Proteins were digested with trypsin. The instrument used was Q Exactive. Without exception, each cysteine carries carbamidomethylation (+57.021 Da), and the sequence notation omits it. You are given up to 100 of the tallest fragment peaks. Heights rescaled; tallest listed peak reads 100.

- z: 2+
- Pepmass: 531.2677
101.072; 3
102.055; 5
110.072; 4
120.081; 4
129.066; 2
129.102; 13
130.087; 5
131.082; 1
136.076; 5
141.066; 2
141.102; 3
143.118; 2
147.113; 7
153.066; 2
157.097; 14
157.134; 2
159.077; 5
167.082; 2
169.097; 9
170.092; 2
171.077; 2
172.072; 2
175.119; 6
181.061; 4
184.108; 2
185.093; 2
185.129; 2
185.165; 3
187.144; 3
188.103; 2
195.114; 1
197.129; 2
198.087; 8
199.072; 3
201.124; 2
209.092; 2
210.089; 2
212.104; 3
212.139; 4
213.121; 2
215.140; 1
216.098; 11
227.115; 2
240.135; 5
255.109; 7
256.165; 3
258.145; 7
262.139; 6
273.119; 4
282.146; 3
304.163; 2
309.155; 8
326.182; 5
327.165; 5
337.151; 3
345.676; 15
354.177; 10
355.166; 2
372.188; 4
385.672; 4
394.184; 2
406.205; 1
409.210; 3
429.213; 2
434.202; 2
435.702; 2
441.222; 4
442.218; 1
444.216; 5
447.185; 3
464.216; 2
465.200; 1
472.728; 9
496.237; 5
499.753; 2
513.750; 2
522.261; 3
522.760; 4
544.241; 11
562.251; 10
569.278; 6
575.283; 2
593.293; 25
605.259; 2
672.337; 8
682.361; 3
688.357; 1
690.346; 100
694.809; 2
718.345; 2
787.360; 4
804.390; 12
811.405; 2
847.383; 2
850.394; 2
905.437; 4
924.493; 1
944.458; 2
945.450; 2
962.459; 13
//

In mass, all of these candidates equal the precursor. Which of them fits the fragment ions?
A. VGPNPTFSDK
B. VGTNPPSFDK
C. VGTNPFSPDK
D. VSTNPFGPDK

Answer: B (VGTNPPSFDK).

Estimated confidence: 0.99
Peaks accounted for: imm F (120.08) | a2 (129.10) | y1-NH3 (130.09) | GT-CO internal (131.08) | GT-H2O internal (141.07) | y1 (147.11) | b2 (157.10) | GT internal (159.08) | PS-H2O internal (167.08) | NP-CO internal (184.11) | PS internal (185.09) | TN-CO internal (188.10) | PP internal (195.11) | TN-H2O internal (198.09) | NP internal (212.10) | TN internal (216.10) | b3-H2O (240.14) | GTN-H2O internal (255.11) | b3 (258.15) | y2 (262.14) | GTN internal (273.12) | PPS internal (282.15) | NPP internal (309.16) | y6++ (345.68) | b4-H2O (354.18) | b4 (372.19) | y7-NH3++ (394.18) | y3 (409.21) | PPSF internal (429.21) | y8-H2O++ (444.22) | PSFD internal (447.19) | y9-H2O++ (472.73) | y4 (496.24) | prec-H2O++ (522.26) | prec-H2O++ 13C (522.76) | PPSFD internal (544.24) | y5-H2O (575.28) | y5 (593.29) | y6-H2O (672.34) | y6 (690.35) | y7-NH3 (787.36) | y7 (804.39) | y8 (905.44) | y9 (962.46)